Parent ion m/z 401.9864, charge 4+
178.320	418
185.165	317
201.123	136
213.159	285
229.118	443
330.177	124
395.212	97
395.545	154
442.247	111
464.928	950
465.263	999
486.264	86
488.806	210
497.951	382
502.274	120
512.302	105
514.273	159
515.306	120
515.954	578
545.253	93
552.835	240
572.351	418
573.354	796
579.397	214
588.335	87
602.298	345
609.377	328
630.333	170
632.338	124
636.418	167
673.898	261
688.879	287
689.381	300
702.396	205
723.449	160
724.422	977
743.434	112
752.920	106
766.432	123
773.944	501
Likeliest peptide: LVLVHGSRPQIETR
Probability correct: 99%
Modifications: none; Monoisotopic mass: 1603.9158 Da; Mass error: +0.4 ppm; Explained intensity: 57%; Bond coverage: 11 of 13; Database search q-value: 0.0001
Fragment assignments:
464.928: y_12^3
497.951: y_13^3
502.274: z_4
630.333: z_5
442.247: z_7^2
514.273: z_9^2
632.338: z_11^2
688.879: z_12^2
213.159: b_2
579.397: c_5
636.418: c_6
723.449: c_7
488.806: c_9^2
552.835: c_10^2
609.377: c_11^2
673.898: c_12^2
724.422: c_13^2
185.165: a_2
465.263: y_12^3+i
689.381: z_12^2+i

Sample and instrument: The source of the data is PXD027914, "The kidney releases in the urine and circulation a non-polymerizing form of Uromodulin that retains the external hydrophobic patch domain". Conditions of this sample: organism: Homo sapiens; method: Orbitrap Fusion Lumos, trypsin digest, EThcD. The proteins underwent trypsin digestion. Tandem mass spectra were obtained by EThcD.